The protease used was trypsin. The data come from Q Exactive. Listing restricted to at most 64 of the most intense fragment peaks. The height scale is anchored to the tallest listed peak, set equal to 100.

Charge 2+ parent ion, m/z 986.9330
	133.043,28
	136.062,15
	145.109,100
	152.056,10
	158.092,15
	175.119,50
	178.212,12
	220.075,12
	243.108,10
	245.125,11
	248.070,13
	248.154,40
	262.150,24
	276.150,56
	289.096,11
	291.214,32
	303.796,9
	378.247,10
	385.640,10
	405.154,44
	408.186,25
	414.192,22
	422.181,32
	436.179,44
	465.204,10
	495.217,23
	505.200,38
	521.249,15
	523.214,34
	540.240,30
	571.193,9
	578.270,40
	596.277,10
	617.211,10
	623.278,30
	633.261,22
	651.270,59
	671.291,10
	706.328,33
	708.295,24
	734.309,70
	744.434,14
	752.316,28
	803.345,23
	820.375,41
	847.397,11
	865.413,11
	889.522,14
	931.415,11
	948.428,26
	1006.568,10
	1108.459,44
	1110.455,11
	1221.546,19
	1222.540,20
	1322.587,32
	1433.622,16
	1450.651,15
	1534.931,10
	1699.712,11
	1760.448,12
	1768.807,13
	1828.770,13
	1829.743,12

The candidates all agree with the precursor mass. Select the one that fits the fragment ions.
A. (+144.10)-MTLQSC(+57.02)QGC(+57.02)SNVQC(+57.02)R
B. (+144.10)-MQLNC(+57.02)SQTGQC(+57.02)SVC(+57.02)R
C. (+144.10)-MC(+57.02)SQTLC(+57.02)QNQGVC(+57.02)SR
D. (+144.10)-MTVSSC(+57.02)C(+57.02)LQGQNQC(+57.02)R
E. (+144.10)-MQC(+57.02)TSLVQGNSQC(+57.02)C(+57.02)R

Option C, (+144.10)-MC(+57.02)SQTLC(+57.02)QNQGVC(+57.02)SR. Matched b and y ions: 4 for A, 3 for B, 17 for C, 2 for D and 7 for E.

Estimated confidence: 99%
Peak labels:
- y1, 175.12
- y2, 262.15
- y3, 422.18
- y4, 521.25
- y5, 578.27
- y6, 706.33
- y7, 820.38
- y8, 948.43
- y9, 1108.46
- y10, 1221.55
- y11, 1322.59
- y12, 1450.65
- b1, 276.15
- b2, 436.18
- b3, 523.21
- b4, 651.27
- b5, 752.32
- y1-NH3, 158.09
- y2-NH3, 245.13
- y3-NH3, 405.15
- y7-NH3, 803.35
- y12-NH3, 1433.62
- b3-H2O, 505.20
- b4-H2O, 633.26
- b5-H2O, 734.31
- b6-H2O, 847.40
- a1, 248.15
- a2, 408.19
- a3, 495.22
- a4, 623.28
- internal C(+57.02)S-CO, 220.08
- internal QN, 243.11
- internal C(+57.02)S, 248.07
- internal C(+57.02)Q, 289.10
- imm C(cam), 133.04
- cleaved tag, 145.11
- y10 13C, 1222.54